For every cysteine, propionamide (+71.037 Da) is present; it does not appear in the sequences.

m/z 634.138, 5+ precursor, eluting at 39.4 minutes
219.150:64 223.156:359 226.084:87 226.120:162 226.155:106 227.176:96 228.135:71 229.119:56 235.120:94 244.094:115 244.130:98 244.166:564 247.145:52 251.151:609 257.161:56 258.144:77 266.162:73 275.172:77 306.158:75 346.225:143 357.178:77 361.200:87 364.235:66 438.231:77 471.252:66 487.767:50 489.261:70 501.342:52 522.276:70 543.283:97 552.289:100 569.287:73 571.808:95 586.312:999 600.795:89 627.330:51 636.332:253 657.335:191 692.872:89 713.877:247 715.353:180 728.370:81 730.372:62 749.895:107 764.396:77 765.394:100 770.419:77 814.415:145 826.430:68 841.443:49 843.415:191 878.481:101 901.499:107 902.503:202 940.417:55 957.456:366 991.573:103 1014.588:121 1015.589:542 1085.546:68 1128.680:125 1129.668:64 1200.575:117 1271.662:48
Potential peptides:
* APHKPHEVFVELNELLLDKNQEPQWR (0.99)
Elemental formula: C144H220N40O41
Explained intensity: 56%
Cleavages seen: 17 of 25
Measured neutral mass: 3165.654 Da
Order not fixed by the main ion series: A1-H3, K4-F9, W25-R26
Fragment assignments:
219.150 64 int(VF-CO)
223.156 359 ?
226.084 87 int(NE-H2O)
226.120 162 int(PQ)
226.155 106 int(KP)
227.176 96 int(LL)
228.135 71 int(LN)
229.119 56 int(EV)
235.120 94 int(PH)
244.094 115 int(NE)
244.130 98 int(DK)
244.166 564 ?
247.145 52 int(VF)
251.151 609 ?
257.161 56 ?
258.144 77 ?
266.162 73 int(HK)
275.172 77 ?
306.158 75 b3
346.225 143 ?
357.178 77 int(ELN)
361.200 87 y2
364.235 66 ?
438.231 77 ?
471.252 66 ?
487.767 50 ?
489.261 70 y3
501.342 52 ?
522.276 70 b9++
543.283 97 y8++
552.289 100 ?
569.287 73 y4-NH3
571.808 95 b10++
586.312 999 y4
600.795 89 y9++
627.330 51 b11-H2O++
636.332 253 b11++
657.335 191 y10++
692.872 89 b12++
713.877 247 y11++
715.353 180 y5
728.370 81 ?
730.372 62 ?
749.895 107 b13++
764.396 77 ?
765.394 100 ?
770.419 77 y12++
814.415 145 b14++
826.430 68 y13-NH3++
841.443 49 ?
843.415 191 y6
878.481 101 ?
901.499 107 ?
902.503 202 ?
940.417 55 y7-NH3
957.456 366 y7
991.573 103 ?
1014.588 121 ?
1015.589 542 ?
1085.546 68 y8
1128.680 125 ?
1129.668 64 ?
1200.575 117 y9
1271.662 48 b11

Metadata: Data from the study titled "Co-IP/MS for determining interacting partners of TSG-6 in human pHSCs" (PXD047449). Sample source (organism): Homo sapiens. Recorded for this sample: material: primary hepatic stellate cells; treatment: recombinant His-tagged TSG-6; time: 2 h; extract: anti-His tag co-immunoprecipitation. Digestion protease: trypsin. These are HCD spectra acquired on Orbitrap Fusion.